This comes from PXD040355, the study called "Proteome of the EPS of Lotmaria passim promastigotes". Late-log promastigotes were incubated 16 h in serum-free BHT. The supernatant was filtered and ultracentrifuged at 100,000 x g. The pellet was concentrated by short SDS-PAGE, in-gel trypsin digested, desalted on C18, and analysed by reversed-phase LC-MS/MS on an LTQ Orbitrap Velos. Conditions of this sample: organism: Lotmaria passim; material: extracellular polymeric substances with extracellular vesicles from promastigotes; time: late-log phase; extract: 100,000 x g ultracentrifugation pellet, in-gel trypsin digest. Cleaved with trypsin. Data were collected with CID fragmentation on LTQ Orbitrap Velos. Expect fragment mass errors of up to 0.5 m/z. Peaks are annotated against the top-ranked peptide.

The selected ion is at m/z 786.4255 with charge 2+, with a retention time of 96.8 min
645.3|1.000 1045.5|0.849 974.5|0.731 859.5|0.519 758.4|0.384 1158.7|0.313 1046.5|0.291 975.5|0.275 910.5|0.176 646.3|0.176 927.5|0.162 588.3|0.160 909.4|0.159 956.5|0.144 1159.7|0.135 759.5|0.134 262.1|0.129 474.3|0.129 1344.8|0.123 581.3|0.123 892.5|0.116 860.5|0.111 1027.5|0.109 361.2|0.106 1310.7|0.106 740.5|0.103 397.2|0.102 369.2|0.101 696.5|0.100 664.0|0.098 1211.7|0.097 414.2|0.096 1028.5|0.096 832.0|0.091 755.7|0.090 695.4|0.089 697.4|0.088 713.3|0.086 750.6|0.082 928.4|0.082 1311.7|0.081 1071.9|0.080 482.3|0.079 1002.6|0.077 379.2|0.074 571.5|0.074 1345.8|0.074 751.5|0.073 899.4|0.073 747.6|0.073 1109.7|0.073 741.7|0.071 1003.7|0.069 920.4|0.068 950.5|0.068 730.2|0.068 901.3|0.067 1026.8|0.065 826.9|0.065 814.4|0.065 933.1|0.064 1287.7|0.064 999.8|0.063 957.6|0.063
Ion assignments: y6 645.3, y10 1045.5, y9 974.5, y8 859.5, y7 758.4, y11 1158.7, y10 M+1 1046.5, y9 M+1 975.5, b9-NH3 910.5, y6 M+1 646.3, b9 927.5, y5 588.3, b9-H2O 909.4, y9-H2O or a10 956.5, y11 M+1 1159.7, y7 M+1 759.5, y2 262.1, y4 474.3, y13 1344.8, b6-NH3 581.3, y8 M+1 860.5, y10-H2O 1027.5, y3 361.2, b13 1310.7, y7-H2O 740.5, b4-NH3 397.2, y13-H2O++ 664.0, b12 1211.7, b4 414.2, b7-H2O 695.4, b7 713.3, b9 M+1 928.4, b13 M+1 1311.7, y13 M+1 1345.8, b8 814.4, y12 1287.7
Candidates:
1. LNGELADTLGNLVSR [99%]
Mods: none; Chemical formula: C66H114N20O24; Cleavages seen: 12 of 14; Observed mass: 1570.836 Da; Residues whose order the peaks leave open: L1-N2, S14-R15